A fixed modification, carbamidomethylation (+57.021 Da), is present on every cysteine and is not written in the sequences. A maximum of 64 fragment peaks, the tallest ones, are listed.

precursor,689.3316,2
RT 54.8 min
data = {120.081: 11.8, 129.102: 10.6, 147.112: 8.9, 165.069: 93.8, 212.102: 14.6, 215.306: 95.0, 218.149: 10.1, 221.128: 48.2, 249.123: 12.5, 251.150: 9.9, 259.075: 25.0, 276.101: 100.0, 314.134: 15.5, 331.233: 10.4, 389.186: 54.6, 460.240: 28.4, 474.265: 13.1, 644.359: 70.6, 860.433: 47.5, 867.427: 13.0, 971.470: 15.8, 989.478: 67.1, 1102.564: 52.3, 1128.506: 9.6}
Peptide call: M[Oxidation]QIESEPTDLAK
Conf.: 0.99
Mods: oxidation on M1
Monoisotopic mass: 1376.6493 Da
Bond coverage: 7 of 11
Precursor neutral mass: 1376.649 Da
Order taken from the database: M1-Q2, S5-E6, P7-D9
Ions assigned:
147.11,y1+
218.15,y2+
331.23,y3+
644.36,y6+
860.43,y8+
989.48,y9+
1102.56,y10+
276.10,b2+
389.19,b3+
129.10,y1-H2O+
971.47,y9-H2O+
212.10,b2-CH4SO+
259.08,b2-NH3+
314.13,internal SEP

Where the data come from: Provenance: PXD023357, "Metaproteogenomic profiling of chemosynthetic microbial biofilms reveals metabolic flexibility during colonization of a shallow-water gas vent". Experimental condition: organism: microbial mat metagenome (Epsilon- and Gammaproteobacteria); material: filamentous microbial biofilm; setting: shallow-water marine gas vent, about 3 m depth; extract: total protein, Laemmli buffer and urea, in-gel trypsin digest; method: label-free nanoLC-MS/MS, C18, Q Exactive HF, data-dependent acquisition. The digesting enzyme was trypsin.